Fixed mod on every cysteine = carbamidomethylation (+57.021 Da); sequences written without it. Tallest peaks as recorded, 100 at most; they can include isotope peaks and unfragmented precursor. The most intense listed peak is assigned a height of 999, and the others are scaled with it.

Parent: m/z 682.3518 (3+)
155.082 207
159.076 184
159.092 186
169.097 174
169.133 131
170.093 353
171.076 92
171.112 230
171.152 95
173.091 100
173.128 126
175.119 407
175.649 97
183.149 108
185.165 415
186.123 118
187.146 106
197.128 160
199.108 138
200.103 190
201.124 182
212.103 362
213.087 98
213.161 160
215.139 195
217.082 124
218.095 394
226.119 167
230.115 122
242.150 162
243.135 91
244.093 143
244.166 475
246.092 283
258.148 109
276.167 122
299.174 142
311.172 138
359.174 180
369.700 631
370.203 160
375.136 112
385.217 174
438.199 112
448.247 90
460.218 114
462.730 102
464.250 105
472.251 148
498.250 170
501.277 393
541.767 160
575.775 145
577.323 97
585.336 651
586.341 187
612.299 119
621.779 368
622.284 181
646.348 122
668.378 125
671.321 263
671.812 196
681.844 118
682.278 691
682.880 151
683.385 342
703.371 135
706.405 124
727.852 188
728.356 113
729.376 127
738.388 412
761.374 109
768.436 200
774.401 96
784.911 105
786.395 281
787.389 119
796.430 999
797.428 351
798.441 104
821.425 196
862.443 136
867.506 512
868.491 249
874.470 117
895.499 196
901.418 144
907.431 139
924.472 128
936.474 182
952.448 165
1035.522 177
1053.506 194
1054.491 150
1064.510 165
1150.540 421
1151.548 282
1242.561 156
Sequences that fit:
1. RIDSLPNVPTMDELGYPK 0.99
Elemental formula: C90H145N23O29S | Monoisotopic mass: 2044.0299 Da | Share of listed intensity explained: 28% | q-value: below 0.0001 | From protein: Extra-cytoplasmic Solute Receptor (bug, Q1LSG4) | Organism: Cupriavidus metallidurans | Measured neutral mass: 2044.034 Da | Stretches of unproven order: R1-D3, P6-N7, M11-E13, G15-Y16, P17-K18
Fragment ions:
y2	244.166
int. PNV	311.172
b3	385.217
b8²⁺	448.247
y4	464.250
b4	472.251
y10²⁺	575.775
y5	577.323
b5	585.336
b5 M+1	586.341
a7	768.436
b7	796.430
b7 M+1	797.428
a8	867.506
b8	895.499
y17-NH3²⁺	936.474
y8	952.448
y9	1053.506
y10	1150.540
y10 M+1	1151.548

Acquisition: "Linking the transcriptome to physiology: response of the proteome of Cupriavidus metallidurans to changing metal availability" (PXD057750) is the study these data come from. Organism: Cupriavidus metallidurans CH34. Sample details: medium: Tris-buffered mineral salt medium with sodium gluconate. The proteins had been digested by trypsin. Acquired on Orbitrap Exploris 480 with HCD.